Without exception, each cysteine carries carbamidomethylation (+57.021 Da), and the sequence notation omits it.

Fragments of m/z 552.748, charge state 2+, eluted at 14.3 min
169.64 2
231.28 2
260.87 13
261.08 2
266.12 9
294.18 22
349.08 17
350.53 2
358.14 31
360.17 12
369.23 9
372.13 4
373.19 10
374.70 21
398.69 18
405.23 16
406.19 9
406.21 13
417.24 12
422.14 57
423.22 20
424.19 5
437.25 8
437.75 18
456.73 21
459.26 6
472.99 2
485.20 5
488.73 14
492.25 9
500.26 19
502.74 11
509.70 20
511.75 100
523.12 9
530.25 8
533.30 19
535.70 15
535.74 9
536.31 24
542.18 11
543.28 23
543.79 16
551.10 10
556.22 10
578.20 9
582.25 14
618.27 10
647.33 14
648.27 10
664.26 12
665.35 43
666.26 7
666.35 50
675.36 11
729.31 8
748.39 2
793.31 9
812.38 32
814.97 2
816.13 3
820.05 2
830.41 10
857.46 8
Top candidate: EYM[+15.9949]ELEFK
Confidence: almost certain, 99%
Modifications: oxidation on M3
Bonds covered: 5 of 7
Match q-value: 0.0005
Organism: Saccharomyces cerevisiae
Measured neutral mass: 1103.481 Da
Assigned peaks: y2 at 294.18, y3-NH3 at 406.19, b3-H2O at 422.14, y3 at 423.22, y4 at 536.31, y5-H2O at 647.33, b5-H2O at 664.26, y5 at 665.35, y6-CH4SO at 748.39, b6-H2O at 793.31, y6 at 812.38

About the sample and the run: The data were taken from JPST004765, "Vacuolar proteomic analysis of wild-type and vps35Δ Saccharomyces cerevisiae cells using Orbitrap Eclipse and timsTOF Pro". The specimen is from Saccharomyces cerevisiae. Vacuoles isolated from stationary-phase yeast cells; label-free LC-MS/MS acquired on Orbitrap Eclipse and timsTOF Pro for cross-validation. The sample: strain: BY4741; material: isolated vacuoles; genotype: wild type; time: stationary phase. The enzyme used for digestion was trypsin.